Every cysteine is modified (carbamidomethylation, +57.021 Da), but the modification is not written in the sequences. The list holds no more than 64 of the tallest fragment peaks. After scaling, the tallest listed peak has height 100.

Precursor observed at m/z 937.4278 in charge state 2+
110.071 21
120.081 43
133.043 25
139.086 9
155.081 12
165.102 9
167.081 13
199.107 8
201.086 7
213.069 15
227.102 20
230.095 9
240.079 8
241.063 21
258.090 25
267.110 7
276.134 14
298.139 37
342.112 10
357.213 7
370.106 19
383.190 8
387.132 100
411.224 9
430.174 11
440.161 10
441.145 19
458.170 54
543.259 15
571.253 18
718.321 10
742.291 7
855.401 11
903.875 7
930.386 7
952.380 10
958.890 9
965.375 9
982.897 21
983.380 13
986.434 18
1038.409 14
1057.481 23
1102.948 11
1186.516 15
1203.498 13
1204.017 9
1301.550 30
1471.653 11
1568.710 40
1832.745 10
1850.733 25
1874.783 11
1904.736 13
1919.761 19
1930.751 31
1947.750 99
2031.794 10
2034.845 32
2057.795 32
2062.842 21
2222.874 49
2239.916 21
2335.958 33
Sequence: unidentified
Precursor neutral mass: 1872.841 Da

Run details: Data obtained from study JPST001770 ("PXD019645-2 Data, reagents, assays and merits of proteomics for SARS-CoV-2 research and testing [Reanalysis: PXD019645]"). Protease used: trypsin. Data acquired on Orbitrap Fusion Lumos.